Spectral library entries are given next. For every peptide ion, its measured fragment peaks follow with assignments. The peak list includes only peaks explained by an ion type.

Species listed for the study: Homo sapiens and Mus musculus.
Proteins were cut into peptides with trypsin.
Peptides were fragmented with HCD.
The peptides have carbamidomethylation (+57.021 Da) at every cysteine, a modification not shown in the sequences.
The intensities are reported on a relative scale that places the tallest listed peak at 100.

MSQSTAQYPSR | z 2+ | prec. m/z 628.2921
101.072 98 imm(Q)
104.053 50 imm(M)
136.076 66 imm(Y)
175.120 100 y1
359.200 87 y3
522.268 44 y4
650.325 29 y5
721.364 39 y6
822.423 52 y7
891.430 22 y8-H2O
909.440 95 y8
1124.547 26 y10
Reliability: 99%

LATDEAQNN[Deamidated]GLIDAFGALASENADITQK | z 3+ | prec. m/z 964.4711
120.081 100 imm(F)
129.103 12 y1-H2O
130.087 9 y1-NH3
147.113 21 y1
157.134 11 a2
185.129 19 b2
187.072 6 internal DA
201.124 7 internal ID-CO
205.099 14 internal FG
215.139 6 internal IT
217.082 6 internal TD
219.113 7 internal AF
229.118 17 internal ID
230.115 13 internal TQ
242.150 9 internal GAL
257.160 9 y2-H2O
258.145 10 y2-NH3
275.171 16 y2
276.135 23 internal AFG
286.140 6 internal N[Deamidated]GL
286.175 6 b3
300.155 12 internal IDA
301.114 7 internal NAD
342.203 5 internal LID
376.219 72 y3
391.160 14 internal DAFG
401.205 11 b4
417.163 5 internal ATDE
489.305 26 y4
512.236 7 b5-H2O
530.249 16 b5
583.275 7 b6-H2O
601.287 10 b6
604.333 19 y5
675.370 15 y6
729.341 19 b7
772.378 7 y7-NH3
789.410 24 y7
843.383 13 b8
918.450 27 y8
958.430 6 b9
987.473 6 y9-H2O
988.468 8 y9-NH3
1005.484 87 y9
1015.433 19 b10
1058.508 9 y10-H2O
1059.514 11 y10-NH3
1076.523 77 y10
1100.517 5 a11
1110.507 8 b11-H2O
1111.492 8 b11-NH3
1128.521 34 b11
1189.603 24 y11
1241.606 13 b12
1260.647 6 y12
1317.671 15 y13
1356.634 7 b13
1410.628 5 b14-NH3
1427.667 13 b14
1464.729 5 y14
Reliability: 95%